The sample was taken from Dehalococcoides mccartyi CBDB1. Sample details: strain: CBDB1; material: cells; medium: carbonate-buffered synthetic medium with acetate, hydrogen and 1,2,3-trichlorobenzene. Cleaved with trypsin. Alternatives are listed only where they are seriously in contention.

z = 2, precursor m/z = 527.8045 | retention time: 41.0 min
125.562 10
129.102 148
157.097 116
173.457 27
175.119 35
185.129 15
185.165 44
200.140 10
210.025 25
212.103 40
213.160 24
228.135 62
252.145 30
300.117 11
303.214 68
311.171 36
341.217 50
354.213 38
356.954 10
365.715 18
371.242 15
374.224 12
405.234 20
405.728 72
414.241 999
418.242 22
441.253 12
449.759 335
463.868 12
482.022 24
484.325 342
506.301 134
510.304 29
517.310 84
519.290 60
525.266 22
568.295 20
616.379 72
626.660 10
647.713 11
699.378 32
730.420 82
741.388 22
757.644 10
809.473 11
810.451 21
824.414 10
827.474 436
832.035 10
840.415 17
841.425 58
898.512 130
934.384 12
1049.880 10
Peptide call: [+43.0058]-IAPNVVDRK (85%) or anything else (15%)
Chemical formula: C45H79N15O14 | Precursor mass error: +1.3 ppm | Protein's organism: Dehalococcoides mccartyi | Observed mass: 1053.594 Da | Stretches of unproven order: R8-K9
Ions assigned: y(7)++ 414.241 | y(7)+ 827.474 | y(8)++ 449.759 | a(1)+ 129.102 | y(8)+ 898.512 | b(1)+ 157.097 | y(4)+ 517.310 | y(6)+ 730.420 | y(7)-NH3++ 405.728 | y(5)+ 616.379 | y(2)+ 303.214 | b(2)+ 228.135 | parent-NH3++ 519.290 | int(PN) 212.103 | int(PNV) 311.171 | y(3)+ 418.242 | int(PNVVD) 525.266 | y(7)-NH3+ 810.451 | y(7)-H2O++ 405.234 | y(6)++ 365.715 | a(2)+ 200.140